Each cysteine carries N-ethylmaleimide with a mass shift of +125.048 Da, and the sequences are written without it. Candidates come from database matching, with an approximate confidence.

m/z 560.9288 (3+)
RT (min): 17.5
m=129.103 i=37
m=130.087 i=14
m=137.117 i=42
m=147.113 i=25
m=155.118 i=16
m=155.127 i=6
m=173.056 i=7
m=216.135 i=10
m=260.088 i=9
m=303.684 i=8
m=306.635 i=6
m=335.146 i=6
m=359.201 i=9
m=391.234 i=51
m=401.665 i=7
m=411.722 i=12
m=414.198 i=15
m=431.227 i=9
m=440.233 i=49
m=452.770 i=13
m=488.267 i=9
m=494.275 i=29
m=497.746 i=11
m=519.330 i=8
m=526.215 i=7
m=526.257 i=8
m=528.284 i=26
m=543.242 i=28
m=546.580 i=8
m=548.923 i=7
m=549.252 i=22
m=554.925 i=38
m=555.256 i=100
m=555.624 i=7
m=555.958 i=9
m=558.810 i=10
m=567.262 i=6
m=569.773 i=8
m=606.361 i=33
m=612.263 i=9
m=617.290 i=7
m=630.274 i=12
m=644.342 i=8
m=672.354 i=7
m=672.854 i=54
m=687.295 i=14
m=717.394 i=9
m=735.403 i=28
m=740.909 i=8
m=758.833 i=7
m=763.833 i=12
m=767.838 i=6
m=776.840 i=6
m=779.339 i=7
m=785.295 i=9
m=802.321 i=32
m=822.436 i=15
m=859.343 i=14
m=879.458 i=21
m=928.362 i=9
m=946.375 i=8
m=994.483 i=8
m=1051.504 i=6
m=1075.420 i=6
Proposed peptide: [Delta:H(2)C(2)]-KGSDESGDGSESKPFK - 0.90
PTMs: an acetaldehyde adduct on the N-terminus
Precursor error: +0.4 ppm
Intensity explained: 72%
Bond coverage: 12 of 15
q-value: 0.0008
Precursor neutral mass: 1679.765 Da
Peak labels: 555.256: precursor-NH3+++; 391.234: y3; 440.233: y8++; 554.925: precursor-H2O+++; 129.103: y1-H2O; 606.361: y5; 802.321: b8; 543.242: b5; 735.403: y6; 147.113: y1; 879.458: y8; 155.118: b1; 414.198: b4; 822.436: y7; 859.343: b9; 130.087: y1-NH3; 687.295: b7; 411.722: y7++; 763.833: y15++; 630.274: b6; 497.746: y9++; 216.135: internal-SK; 717.394: y6-H2O; 612.263: b6-H2O; 260.088: internal-GSD; 359.201: y6-H2O++; 928.362: b10-H2O; 431.227: y8-H2O++; 785.295: b8-NH3; 569.773: y11++; 303.684: y5++; 526.257: y10++; 994.483: y9; 946.375: b10; 519.330: y4; 401.665: b8++; 758.833: b15-H2O++; 526.215: b5-NH3; 173.056: internal-GD; 1051.504: y10; 335.146: b7-H2O++; 306.635: b6-H2O++; 767.838: b15++; 1075.420: b11

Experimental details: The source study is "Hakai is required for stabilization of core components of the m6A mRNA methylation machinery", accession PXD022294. The sample derives from Drosophila melanogaster. Recorded for this sample: strain: S2R+; material: cells; silac mix: Hakai knockdown (heavy) vs lacZ control knockdown (light), forward. Enzymatic digestion was performed using trypsin. Which instrument and fragmentation? Q Exactive Plus and HCD.